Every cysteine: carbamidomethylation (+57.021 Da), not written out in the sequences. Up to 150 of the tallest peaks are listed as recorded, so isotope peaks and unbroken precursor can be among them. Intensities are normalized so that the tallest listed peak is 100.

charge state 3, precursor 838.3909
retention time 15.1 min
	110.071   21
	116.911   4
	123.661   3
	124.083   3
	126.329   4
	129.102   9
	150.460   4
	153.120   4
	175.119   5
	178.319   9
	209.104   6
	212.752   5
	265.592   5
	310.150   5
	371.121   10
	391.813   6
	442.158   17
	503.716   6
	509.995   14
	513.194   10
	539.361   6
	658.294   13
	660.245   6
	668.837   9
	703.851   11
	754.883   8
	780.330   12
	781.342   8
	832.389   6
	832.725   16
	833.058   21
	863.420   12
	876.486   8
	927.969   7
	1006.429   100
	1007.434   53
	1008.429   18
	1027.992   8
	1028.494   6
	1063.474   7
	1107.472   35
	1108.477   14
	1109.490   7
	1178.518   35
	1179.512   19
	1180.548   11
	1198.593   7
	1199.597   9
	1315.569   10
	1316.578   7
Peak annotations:
y1 +R: 175.119
y7: 780.330
y9 +PE: 1006.429
y9²⁺: 503.716
y10 +T: 1107.472
y11 +A: 1178.518
y12 +H: 1315.569
y12²⁺: 658.294
y16²⁺: 863.420
b7: 660.245
b12: 1198.593
b14²⁺ +HA: 703.851
b4-H2O: 371.121
b5-H2O: 442.158
b6-H2O: 513.194
p-H2O³⁺: 832.389
p-NH3³⁺: 832.725
HA internal: 209.104
HAT internal: 310.150
Imm-H: 110.071
p-NH3³⁺+i: 833.058
y9+i: 1007.434
y9+2i: 1008.429
y10+i: 1108.477
y11+i: 1179.512
b12+i: 1199.597
y12+i: 1316.578
Candidates:
  EN[Deamidated]SGAAEKPVTIHATPEGTSEACR (confidence 85%)
PTMs: deamidation on N2 | Matched intensity: 76% | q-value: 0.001 | Source protein: Insulin-like growth factor 2 mRNA-binding protein 2 (IGF2BP2, Q9Y6M1) | Order not shown by the fragments: E1-E7, P9-I12, P16-E17, G18-C23

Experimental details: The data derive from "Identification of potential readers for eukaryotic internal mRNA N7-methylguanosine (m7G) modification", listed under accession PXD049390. The sample was obtained from Homo sapiens. Sample details: strain: HepG2; material: cell lysate; extract: biotinylated RNA probe streptavidin pull-down; fraction: gel band 05. Digest: trypsin. The mass spectrometer used for acquisition was Orbitrap Fusion Lumos.